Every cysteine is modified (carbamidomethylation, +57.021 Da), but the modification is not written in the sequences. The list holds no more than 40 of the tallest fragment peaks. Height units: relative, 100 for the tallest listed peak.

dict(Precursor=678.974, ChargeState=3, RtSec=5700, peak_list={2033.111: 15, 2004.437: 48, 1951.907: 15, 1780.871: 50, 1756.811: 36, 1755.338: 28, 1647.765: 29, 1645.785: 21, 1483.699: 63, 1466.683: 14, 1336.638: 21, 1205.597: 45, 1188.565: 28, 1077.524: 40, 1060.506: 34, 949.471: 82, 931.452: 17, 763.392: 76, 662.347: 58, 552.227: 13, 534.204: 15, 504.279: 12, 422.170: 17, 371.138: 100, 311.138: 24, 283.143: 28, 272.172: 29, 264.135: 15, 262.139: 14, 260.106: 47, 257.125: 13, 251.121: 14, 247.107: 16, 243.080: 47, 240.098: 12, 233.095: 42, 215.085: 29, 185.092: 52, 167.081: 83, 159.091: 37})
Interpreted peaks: 159.091 is Imm-W, 233.095 is a2, 243.080 is b2-18, 257.125 is QQ internal, 260.106 is MQ internal, 262.139 is y2, 283.143 is YF-28 internal, 311.138 is YF internal, 371.138 is b3-18, 504.279 is y4, 534.204 is b4-18, 662.347 is y6, 763.392 is y7, 931.452 is y8-18, 949.471 is y8, 1060.506 is y9-17, 1077.524 is y9, 1188.565 is y10-17, 1205.597 is y10, 1336.638 is y11, 1466.683 is y12-17, 1483.699 is y12, 1756.811 is y14-18
Assignment: EMQYFMQQWTGTNKDK (confidence 0.99)
Cleavages seen: 9 of 15
Precursor neutral mass: 2033.900 Da

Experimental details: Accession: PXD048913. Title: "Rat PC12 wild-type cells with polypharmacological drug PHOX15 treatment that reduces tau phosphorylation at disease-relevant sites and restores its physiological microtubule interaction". This one is from Rattus norvegicus. The protease here was trypsin. Measured on Q Exactive.